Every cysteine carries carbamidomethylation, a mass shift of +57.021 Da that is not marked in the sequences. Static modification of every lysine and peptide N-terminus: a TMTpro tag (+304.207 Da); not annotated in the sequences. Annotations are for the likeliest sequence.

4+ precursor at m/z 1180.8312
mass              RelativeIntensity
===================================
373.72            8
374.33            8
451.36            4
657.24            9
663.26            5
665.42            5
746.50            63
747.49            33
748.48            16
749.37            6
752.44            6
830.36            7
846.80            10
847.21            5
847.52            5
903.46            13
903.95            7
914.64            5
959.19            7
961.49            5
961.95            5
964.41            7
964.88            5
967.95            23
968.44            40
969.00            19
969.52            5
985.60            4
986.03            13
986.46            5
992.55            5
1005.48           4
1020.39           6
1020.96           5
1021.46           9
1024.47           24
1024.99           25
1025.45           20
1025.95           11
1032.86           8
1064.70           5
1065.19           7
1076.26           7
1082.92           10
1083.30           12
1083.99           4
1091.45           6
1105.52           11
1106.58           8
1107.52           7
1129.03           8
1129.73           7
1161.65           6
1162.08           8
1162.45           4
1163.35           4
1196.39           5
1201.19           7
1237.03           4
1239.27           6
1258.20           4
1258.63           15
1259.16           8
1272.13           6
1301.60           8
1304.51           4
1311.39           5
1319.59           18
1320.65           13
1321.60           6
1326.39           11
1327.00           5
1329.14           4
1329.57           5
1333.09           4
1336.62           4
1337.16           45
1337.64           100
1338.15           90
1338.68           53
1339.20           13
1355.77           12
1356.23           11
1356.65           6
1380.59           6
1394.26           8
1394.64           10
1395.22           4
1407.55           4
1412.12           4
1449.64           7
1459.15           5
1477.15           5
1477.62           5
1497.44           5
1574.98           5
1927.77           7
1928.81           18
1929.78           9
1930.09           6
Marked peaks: 1337.64 is y24++; 746.50 is y4+; 747.49 is y4+ M+1; 1024.47 is b16++; 967.95 is b15++; 1319.59 is b10+; 1320.65 is b10+ M+1; 903.46 is b14++; 1105.52 is b8+; 846.80 is b13++; 1301.60 is b10-H2O+; 1106.58 is b8+ M+1; 992.55 is y6+; 451.36 is y1+
Call: GQEEGGGWDVEEDLELPPELDISPGAAGGAEDGFFVPPTK, 0.90
Share of listed intensity explained: 29%
Bond coverage: 9 of 39
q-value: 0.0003
Observed mass: 4719.296 Da

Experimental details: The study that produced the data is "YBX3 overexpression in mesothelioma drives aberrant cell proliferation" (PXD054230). The sample was taken from Homo sapiens. Sample details: material: cultured cells; mixed conditions: mesothelioma patient-derived cell lines 7T, 8T, 13T and healthy primary control cells. The digest was prepared with trypsin. The instrument in this experiment was Orbitrap Fusion Lumos; ions were fragmented by CID. The fragment scans are low resolution (about ±0.5 m/z).